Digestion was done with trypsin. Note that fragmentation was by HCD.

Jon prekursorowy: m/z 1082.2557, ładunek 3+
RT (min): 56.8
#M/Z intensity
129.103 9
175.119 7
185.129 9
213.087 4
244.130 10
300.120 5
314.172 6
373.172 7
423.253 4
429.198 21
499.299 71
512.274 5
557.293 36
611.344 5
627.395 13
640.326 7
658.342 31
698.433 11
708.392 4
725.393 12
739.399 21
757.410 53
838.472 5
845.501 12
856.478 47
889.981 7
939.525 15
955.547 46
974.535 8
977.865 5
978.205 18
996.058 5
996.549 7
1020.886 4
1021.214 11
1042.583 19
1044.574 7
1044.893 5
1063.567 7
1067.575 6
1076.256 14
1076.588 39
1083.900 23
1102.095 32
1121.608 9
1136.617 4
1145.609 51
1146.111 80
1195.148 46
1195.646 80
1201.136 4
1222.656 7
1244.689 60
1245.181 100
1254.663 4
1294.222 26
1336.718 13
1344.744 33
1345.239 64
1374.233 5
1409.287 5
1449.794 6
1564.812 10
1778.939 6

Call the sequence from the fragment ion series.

The precursor at m/z 1082.2557 with charge 3+ has a neutral mass of 3243.745 Da.

Take water plus a proton (19.018) as the start and read the y series from the C-terminus:
y1 175.119: +156.101 = R
y 499.299: +324.180 = an unread stretch
y 627.395: +128.096 = K
y 698.433: +71.038 = A
y 845.501: +147.068 = F
y 974.535: +129.034 = E
y 1121.608: +147.073 = F
y 1222.656: +101.048 = T
y 1336.718: +114.062 = N
y 1449.794: +113.076 = L/I
y 1564.812: +115.018 = D
y 1778.939: +214.127 = a gap that fits L/I + T (order open)
Spacing between the final y ion and MH+: 1465.81 = an unread stretch

The b series goes from the N-terminus, and its starting value is a proton (1.007):
b2 185.129: +184.122 = a gap that fits A + L/I (order open)
b3 314.172: +129.043 = E
b4 429.198: +115.026 = D
b5 557.293: +128.095 = K
b6 658.342: +101.049 = T
b7 757.410: +99.068 = V
b8 856.478: +99.068 = V
b9 955.547: +99.069 = V
b10 1042.583: +87.036 = S
b12 1254.663: +212.080 = a gap that fits D + P (order open)

Joining the ladders at b 1254.663 and y 1778.939: 212.16 = a gap that fits L/I + V (order open)

These steps get as far as <gap 184.122>EDKTVVVS<gap 212.080><gap 212.16><gap 214.127>DLNTFEFAK<gap 324.180>R, leaving the gaps open. Leu and Ile weigh the same, so both are written L.

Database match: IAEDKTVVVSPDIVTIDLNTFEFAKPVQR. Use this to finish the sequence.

184.122: IA, 184.121 by calculation
212.080: PD, 212.080 by calculation
212.16: IV, 212.152 by calculation
214.127: TI, 214.132 by calculation
324.180: PVQ, 324.180 by calculation
Total: 3243.739 Da calculated, 3243.745 Da from the precursor.

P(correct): 0.99
Matched peaks: y1 175.119, b2 185.129, int(PD) 213.087, int(DK) 244.130, int(SPD) 300.120, b3 314.172, int(EDK) 373.172, y7^2+ 423.253, b4 429.198, y4 499.299, b5 557.293, y5 627.395, b6-18 640.326, b6 658.342, y6 698.433, y12^2+ 725.393, b7-18 739.399, b7 757.410, b8-18 838.472, y7 845.501, b8 856.478, y15^2+ 889.981, y16^2+ 939.525, b9 955.547, y8 974.535, y26^3+ 977.865, y17^2+ 996.058, y27^3+ 1020.886, y27^3+ isotope 1021.214, b10 1042.583, y18-18^2+ 1044.574, parent-18^3+ 1076.256, parent-17^3+ 1076.588, y19^2+ 1102.095, y9 1121.608, y20-18^2+ 1136.617, y20^2+ 1145.609, y20^2+ isotope 1146.111, y21^2+ 1195.148, y21^2+ isotope 1195.646, y10 1222.656, y22^2+ 1244.689, y22^2+ isotope 1245.181, b12 1254.663, y23^2+ 1294.222, y11 1336.718, y24^2+ 1344.744, y24^2+ isotope 1345.239, y12 1449.794, y13 1564.812, y15 1778.939